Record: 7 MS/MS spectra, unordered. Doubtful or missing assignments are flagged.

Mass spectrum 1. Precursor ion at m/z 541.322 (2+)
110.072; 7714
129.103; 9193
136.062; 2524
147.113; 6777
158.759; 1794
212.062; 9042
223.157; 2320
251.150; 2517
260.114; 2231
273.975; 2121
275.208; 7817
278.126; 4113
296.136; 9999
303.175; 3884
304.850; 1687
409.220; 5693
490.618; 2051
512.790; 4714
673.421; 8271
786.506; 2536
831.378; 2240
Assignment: ASHILVADKK (high, 90%)
Modifications: none
Chemical formula: C48H84N14O14
Bond coverage: 4 of 9
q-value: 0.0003
Residues whose order the peaks leave open: A1-H3, L5-D8
Fragment annotation: [(147.113, "y1"), (275.208, "y2"), (673.421, "y6"), (786.506, "y7"), (296.136, "b3"), (409.220, "b4"), (129.103, "y1-H2O"), (278.126, "b3-H2O"), (223.157, "internal HI-CO"), (251.150, "internal HI"), (110.072, "immonium H")]

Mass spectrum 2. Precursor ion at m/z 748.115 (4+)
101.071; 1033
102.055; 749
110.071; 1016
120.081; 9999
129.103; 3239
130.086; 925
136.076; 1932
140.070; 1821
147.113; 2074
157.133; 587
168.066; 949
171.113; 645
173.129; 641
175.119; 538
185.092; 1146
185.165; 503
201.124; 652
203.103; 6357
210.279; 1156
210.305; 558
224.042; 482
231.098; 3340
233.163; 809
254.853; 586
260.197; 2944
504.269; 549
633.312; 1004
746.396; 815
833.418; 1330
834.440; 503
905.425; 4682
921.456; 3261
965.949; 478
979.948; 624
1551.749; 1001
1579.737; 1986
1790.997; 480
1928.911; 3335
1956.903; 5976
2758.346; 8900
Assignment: TESDYVDFRRPSEVQFISSLEEDLK (high, 90%)
Modifications: none
Chemical formula: C131H201N33O47
Bond coverage: 9 of 24
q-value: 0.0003
Residues whose order the peaks leave open: T1-E2, S3-Q15, I17-S18, E22-D23
Fragment annotation: [(147.113, "y1"), (260.197, "y2"), (504.269, "y4"), (633.312, "y5"), (746.396, "y6"), (833.418, "y7"), (231.098, "b2"), (905.425, "b15²⁺"), (1956.903, "b16"), (129.103, "y1-H2O"), (130.086, "y1-NH3"), (203.103, "a2"), (1928.911, "a16"), (173.129, "internal IS-CO"), (185.092, "internal PS"), (201.124, "internal IS"), (101.071, "immonium Q"), (102.055, "immonium E"), (120.081, "immonium F"), (136.076, "immonium Y")]

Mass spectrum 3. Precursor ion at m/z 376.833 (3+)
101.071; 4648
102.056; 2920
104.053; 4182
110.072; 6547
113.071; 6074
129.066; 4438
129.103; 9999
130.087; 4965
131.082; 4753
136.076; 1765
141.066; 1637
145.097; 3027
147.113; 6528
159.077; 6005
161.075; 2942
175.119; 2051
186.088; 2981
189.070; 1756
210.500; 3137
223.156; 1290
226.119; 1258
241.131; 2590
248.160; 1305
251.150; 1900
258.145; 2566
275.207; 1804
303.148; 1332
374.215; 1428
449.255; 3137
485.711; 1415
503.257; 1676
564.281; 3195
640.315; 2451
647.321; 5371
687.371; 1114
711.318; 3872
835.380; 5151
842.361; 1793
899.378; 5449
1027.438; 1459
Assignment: TGAGMM[+15.9949]DC[+71.0371]KK (high, 90%)
Fragment annotation: [(147.113, "y1"), (275.207, "y2"), (449.255, "y3"), (564.281, "y4"), (711.318, "y5"), (842.361, "y6"), (899.378, "y7"), (485.711, "y8²⁺"), (1027.438, "y9"), (159.077, "b2"), (129.103, "y1-H2O"), (130.087, "y1-NH3"), (647.321, "y5-CH4SO"), (835.380, "y7-CH4SO"), (141.066, "b2-H2O"), (131.082, "a2"), (186.088, "internal GAG"), (104.053, "immonium M")]

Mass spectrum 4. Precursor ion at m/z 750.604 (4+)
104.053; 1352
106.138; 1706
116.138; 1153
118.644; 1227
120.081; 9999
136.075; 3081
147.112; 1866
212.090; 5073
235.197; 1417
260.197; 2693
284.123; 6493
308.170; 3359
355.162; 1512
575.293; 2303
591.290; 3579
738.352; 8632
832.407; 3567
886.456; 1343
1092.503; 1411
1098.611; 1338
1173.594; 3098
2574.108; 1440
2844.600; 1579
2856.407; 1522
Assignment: HGLPGEFPADAMEQASSTPDTIDEKDLK (high, 90%)
Modifications: none
Chemical formula: C128H199N33O48S
Bond coverage: 7 of 27
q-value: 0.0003
Residues whose order the peaks leave open: H1-L3, P4-E6, P8-A11, M12-T18, P19-D26
Fragment annotation: [(147.112, "y1"), (260.197, "y2"), (1173.594, "y10"), (308.170, "b3"), (591.290, "b6"), (738.352, "b7"), (1092.503, "b11"), (284.123, "internal PGE"), (355.162, "internal PADA"), (104.053, "immonium M"), (120.081, "immonium F")]

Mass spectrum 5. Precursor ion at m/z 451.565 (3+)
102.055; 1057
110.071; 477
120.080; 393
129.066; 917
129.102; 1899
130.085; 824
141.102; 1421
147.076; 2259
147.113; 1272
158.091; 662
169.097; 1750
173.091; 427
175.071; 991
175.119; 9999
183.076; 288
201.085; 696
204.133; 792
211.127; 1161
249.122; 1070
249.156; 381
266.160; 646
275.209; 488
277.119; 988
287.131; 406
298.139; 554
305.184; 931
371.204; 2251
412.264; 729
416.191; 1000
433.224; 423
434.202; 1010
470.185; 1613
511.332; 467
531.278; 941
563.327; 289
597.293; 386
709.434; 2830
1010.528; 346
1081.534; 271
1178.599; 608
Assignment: SSPAEGDPTVHKK (very high, 99%)
Modifications: none
Chemical formula: C57H93N17O21
Bond coverage: 7 of 12
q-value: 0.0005
Residues whose order the peaks leave open: P3-A4, E5-D7, P8-T9
Fragment annotation: [(147.113, "y1"), (275.209, "y2"), (412.264, "y3"), (511.332, "y4"), (709.434, "y6"), (1010.528, "y9"), (1178.599, "y11"), (175.071, "b2"), (129.102, "y1-H2O"), (130.085, "y1-NH3"), (147.076, "a2"), (298.139, "internal PAE"), (470.185, "internal PAEGD"), (563.327, "internal PTVHK"), (102.055, "immonium E"), (110.071, "immonium H")]

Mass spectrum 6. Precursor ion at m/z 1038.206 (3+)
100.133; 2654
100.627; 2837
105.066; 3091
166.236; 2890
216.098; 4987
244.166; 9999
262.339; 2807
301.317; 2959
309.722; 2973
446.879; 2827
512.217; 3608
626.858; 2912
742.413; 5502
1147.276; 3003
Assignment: SQLEQLPGVMGTNISGEQFQIIIGNDVPK (low, 60%)
Fragment annotation: [(244.166, "y2"), (742.413, "y7"), (216.098, "b2")]

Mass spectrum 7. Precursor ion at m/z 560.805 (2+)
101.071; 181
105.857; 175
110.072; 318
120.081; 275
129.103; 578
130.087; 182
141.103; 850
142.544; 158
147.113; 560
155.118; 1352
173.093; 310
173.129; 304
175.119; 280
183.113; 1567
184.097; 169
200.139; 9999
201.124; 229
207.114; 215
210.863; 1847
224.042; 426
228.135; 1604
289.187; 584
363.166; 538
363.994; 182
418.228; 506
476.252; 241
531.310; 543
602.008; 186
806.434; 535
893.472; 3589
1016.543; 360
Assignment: NISFQLEAAK (very high, 99%)
Modifications: none
Chemical formula: C50H81N13O16
Bond coverage: 6 of 9
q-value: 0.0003
Residues whose order the peaks leave open: N1-I2, F4-Q5
Fragment annotation: [(147.113, "y1"), (289.187, "y3"), (418.228, "y4"), (531.310, "y5"), (806.434, "y7"), (893.472, "y8"), (228.135, "b2"), (129.103, "y1-H2O"), (130.087, "y1-NH3"), (201.124, "y2-NH3"), (200.139, "a2"), (363.166, "internal SFQ"), (476.252, "internal ISFQ"), (101.071, "immonium Q"), (120.081, "immonium F")]

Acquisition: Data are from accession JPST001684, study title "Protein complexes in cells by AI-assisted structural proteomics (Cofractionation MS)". Sample: Bacillus subtilis subsp. subtilis str. 168. Proteolytic enzyme: trypsin. Acquisition instrument: Q Exactive.